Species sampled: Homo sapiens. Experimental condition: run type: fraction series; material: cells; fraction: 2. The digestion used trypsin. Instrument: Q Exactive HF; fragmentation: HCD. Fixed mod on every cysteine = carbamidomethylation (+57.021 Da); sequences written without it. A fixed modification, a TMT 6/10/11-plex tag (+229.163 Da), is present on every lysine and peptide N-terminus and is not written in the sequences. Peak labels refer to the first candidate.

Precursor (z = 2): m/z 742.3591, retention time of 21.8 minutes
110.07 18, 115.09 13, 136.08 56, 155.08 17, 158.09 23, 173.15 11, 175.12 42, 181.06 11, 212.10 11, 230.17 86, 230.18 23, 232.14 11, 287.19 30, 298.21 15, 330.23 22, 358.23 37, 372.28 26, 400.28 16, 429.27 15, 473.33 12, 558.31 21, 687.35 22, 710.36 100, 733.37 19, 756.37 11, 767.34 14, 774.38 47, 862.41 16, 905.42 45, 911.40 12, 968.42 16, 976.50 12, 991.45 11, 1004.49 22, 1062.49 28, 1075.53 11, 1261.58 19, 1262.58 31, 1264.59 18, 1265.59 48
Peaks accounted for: 175.12 y1 +R; 358.23 b1 +Q; 429.27 b2 +A; 558.31 b3 +E; 687.35 b4 +E; 774.38 b5 +S; 905.42 b6 +M; 1004.49 b7 +V; 1075.53 b8 +A; 158.09 y1-NH3; 733.37 y7-CH4SO; 862.41 y8-CH4SO; 991.45 y9-CH4SO; 1062.49 y10-CH4SO; 756.37 b5-H2O; 330.23 a1; 976.50 a7; 710.36 precursor-CH4SO++; 230.17 cleaved tag
Possible peptides:
1. QAEESMVASM[+15.9949]R	99%
Elemental formula: C56[13C]4H103N16[15N]O22S2
Mass error: +1.8 ppm
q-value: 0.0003
Neutral mass: 1482.704 Da